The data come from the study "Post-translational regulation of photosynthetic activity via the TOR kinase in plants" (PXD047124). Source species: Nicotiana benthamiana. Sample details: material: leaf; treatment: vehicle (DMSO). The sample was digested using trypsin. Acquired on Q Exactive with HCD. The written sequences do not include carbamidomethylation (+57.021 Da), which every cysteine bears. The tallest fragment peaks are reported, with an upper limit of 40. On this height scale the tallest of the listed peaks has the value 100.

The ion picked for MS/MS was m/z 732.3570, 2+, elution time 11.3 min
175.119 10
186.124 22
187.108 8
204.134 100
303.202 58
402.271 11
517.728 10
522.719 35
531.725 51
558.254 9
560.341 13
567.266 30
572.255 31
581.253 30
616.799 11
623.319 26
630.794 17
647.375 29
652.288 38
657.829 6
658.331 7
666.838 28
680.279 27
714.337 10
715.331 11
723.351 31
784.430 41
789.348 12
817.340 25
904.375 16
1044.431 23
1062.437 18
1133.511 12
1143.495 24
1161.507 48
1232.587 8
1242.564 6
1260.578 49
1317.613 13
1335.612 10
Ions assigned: 204.134 (y2 +GK); 303.202 (y3 +V); 402.271 (y4 +V); 560.341 (y6 +GT); 647.375 (y7 +S); 784.430 (y8 +H); 623.319 (y13++); 666.838 (y14++ +S); 680.279 (b7); 817.340 (b8 +H); 904.375 (b9 +S); 1062.437 (b11 +GT); 531.725 (b11++); 1161.507 (b12 +V); 581.253 (b12++); 1260.578 (b13 +V); 630.794 (b13++); 1317.613 (b14 +G); 186.124 (y2-H2O); 187.108 (y2-NH3); 657.829 (y14-H2O++); 1044.431 (b11-H2O); 522.719 (b11-H2O++); 1143.495 (b12-H2O); 572.255 (b12-H2O++); 1242.564 (b13-H2O); 652.288 (a7); 789.348 (a8); 1133.511 (a12); 1232.587 (a13); 723.351 (prec-H2O++); 658.331 (y14-H2O++ M+1)
Best candidate: MSGGD[-18.0106]HIHSGTVVGK
Probability correct: 80%
Not ruled out: none found